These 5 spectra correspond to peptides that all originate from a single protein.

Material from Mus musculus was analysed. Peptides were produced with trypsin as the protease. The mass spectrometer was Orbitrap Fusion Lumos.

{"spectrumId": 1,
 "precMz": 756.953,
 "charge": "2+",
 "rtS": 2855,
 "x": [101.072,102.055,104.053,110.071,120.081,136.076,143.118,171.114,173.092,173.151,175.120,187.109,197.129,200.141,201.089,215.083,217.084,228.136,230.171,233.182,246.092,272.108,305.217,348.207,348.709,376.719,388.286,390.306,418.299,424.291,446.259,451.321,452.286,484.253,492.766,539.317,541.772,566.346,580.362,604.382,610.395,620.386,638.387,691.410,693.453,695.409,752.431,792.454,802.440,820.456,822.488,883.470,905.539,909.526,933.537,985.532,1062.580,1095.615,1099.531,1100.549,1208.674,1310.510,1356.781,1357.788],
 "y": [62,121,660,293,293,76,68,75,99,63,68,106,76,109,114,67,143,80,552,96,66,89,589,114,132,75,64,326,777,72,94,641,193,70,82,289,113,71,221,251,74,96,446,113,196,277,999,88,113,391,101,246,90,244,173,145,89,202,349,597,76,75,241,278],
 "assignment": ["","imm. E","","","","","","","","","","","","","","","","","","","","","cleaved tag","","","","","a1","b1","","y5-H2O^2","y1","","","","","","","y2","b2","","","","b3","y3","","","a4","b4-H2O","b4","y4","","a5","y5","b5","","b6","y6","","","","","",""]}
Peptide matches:
  (+304.21)-LWSELEK(+304.21) (firm, 99%)

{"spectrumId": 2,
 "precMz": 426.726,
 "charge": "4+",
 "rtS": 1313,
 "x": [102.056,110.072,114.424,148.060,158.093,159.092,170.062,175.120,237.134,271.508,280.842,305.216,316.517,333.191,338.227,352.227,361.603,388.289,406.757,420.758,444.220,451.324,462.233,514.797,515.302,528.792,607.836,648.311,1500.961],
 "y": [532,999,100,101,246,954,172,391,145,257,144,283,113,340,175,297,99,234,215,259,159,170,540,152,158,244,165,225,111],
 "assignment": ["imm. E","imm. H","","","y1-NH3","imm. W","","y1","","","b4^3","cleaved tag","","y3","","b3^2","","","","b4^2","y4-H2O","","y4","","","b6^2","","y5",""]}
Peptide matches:
  (+304.21)-RLEHSEWESAR (firm, 99%)

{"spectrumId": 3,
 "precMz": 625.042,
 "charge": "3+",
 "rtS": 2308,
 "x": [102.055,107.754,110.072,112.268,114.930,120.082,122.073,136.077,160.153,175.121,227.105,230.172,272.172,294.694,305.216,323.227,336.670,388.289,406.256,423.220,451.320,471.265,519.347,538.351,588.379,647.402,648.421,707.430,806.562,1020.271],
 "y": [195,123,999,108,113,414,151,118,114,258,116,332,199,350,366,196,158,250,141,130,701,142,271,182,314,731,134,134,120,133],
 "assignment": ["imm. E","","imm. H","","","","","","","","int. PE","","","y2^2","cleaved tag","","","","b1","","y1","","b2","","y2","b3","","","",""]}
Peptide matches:
  (+304.21)-TLQPELDALHK(+304.21) (firm, 98%)

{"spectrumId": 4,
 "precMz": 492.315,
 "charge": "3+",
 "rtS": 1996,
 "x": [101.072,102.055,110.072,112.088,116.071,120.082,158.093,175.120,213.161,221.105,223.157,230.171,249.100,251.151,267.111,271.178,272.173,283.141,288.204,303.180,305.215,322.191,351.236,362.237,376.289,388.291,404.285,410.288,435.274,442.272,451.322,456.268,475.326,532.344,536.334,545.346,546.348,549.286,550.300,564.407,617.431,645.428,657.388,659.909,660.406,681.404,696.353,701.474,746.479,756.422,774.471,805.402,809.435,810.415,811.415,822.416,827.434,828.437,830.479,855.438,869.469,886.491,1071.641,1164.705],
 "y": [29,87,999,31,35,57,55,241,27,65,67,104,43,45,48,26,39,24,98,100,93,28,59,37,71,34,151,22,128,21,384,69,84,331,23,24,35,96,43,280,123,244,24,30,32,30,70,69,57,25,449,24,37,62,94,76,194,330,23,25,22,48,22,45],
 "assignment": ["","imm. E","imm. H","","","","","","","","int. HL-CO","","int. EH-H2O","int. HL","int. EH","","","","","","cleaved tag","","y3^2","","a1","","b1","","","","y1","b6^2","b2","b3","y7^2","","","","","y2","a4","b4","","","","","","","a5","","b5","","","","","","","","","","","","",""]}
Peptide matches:
  (+304.21)-VAGLEHLK(+304.21) (firm, 99%)

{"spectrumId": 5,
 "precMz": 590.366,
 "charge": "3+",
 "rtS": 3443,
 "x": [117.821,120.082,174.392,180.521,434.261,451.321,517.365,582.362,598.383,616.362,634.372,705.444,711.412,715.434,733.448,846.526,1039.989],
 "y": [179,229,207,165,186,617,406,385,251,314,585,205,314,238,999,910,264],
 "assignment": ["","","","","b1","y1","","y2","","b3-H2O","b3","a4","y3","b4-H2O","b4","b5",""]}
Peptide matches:
  (+304.21)-ELSVLLVEMK(+304.21) (firm, 99%)

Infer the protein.
Golgb1 protein (Golgb1, B2RWW2).